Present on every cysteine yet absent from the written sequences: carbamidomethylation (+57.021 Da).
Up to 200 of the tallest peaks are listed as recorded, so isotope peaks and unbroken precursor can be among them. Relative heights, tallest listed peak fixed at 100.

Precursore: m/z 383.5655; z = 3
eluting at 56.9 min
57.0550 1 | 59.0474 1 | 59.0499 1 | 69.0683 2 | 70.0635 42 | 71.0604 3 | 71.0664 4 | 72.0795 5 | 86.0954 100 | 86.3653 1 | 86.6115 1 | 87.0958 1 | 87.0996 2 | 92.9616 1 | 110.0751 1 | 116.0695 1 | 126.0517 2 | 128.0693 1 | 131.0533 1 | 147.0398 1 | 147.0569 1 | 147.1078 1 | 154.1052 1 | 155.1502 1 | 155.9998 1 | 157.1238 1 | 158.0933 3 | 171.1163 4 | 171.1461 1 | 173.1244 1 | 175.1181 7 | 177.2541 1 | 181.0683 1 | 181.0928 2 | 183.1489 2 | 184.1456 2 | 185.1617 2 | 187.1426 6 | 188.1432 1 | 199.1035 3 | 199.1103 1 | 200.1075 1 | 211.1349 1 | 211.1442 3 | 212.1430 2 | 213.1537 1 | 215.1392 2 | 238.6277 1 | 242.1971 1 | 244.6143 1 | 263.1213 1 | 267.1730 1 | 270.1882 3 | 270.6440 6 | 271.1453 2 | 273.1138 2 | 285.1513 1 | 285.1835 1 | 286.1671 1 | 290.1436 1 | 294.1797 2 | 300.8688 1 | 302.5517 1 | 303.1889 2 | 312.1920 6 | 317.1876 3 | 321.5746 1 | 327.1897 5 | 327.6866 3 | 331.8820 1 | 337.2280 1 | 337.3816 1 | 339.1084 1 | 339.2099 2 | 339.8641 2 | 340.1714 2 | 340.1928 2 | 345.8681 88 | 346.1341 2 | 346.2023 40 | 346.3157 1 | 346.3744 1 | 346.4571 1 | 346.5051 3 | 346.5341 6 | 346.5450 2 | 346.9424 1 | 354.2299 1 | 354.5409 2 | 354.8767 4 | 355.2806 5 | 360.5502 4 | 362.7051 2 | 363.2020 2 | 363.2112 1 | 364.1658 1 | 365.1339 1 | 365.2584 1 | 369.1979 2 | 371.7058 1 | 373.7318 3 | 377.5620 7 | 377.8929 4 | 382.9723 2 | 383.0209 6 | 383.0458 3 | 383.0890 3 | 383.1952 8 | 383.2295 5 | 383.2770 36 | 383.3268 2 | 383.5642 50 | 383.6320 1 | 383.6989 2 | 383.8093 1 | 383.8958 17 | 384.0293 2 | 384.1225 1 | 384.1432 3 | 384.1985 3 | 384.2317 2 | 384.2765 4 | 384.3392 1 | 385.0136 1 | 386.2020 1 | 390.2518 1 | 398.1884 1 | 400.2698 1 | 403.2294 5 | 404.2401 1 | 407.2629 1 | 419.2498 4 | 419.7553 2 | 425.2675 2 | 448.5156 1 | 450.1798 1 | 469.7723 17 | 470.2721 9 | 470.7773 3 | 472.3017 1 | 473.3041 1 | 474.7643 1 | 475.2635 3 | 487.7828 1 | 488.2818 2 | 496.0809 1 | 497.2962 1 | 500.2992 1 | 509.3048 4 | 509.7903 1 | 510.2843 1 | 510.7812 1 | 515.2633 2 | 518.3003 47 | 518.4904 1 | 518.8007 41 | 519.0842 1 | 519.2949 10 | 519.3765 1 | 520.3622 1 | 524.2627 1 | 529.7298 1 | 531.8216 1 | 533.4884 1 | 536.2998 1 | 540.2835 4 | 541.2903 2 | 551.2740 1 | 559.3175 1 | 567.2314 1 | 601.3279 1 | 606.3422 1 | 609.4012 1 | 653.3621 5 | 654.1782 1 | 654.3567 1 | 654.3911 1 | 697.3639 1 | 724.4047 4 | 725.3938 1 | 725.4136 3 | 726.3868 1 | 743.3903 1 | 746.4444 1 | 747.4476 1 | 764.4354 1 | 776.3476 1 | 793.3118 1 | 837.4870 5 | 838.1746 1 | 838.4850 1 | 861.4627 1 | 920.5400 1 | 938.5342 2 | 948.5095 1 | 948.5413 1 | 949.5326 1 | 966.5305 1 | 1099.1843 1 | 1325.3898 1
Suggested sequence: IPTLAIHLDR [near certain]
Molecular formula: C52H89N15O14
Calculated monoisotopic mass: 1147.6713 Da
Mass error: +2.9 ppm
Matched intensity: 67%
Cleavages seen: 9 of 9
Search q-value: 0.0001
Precursor neutral mass: 1147.675 Da
Stretches of unproven order: none
Explained peaks: 175.1181 is y1; 290.1436 is y2; 403.2294 is y3; 540.2835 is y4; 270.6440 is y4 2+; 653.3621 is y5; 327.1897 is y5 2+; 724.4047 is y6; 362.7051 is y6 2+; 837.4870 is y7; 419.2498 is y7 2+; 938.5342 is y8; 469.7723 is y8 2+; 518.3003 is y9 2+; 345.8681 is y9 3+; 211.1442 is b2; 312.1920 is b3; 425.2675 is b4; 609.4012 is b6; 746.4444 is b7; 373.7318 is b7 2+; 487.7828 is b9 2+; 158.0933 is y1-NH3; 273.1138 is y2-NH3; 386.2020 is y3-NH3; 920.5400 is y8-H2O; 509.3048 is y9-H2O 2+; 509.7903 is y9-NH3 2+; 294.1797 is b3-H2O; 407.2629 is b4-H2O; 183.1489 is a2; 377.5620 is precursor-H2O 3+; 383.5642 is precursor 3+; 187.1426 is internal TL-CO; 215.1392 is internal TL; 383.2295 is internal PTLA; 70.0635 is imm(P); 86.0954 is imm(L/I); 71.0664 is imm(P) isotope; 271.1453 is y4 2+ isotope; 346.2023 is y9 3+ isotope; 377.8929 is precursor-H2O 3+ isotope; 419.7553 is y7 2+ isotope; 470.2721 is y8 2+ isotope; 470.7773 is y8 2+ 2nd isotope; 518.8007 is y9 2+ isotope; 541.2903 is y4 isotope; 725.4136 is y6 isotope; 747.4476 is b7 isotope; 838.4850 is y7 isotope

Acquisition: This one is from Morus alba. Conditions of this sample: material: suspension culture cells; extract: total protein, phenol extraction, tryptic digest. The digesting enzyme was trypsin. Note that the data were acquired on 6550 iFunnel Q-TOF LC/MS with CID fragmentation.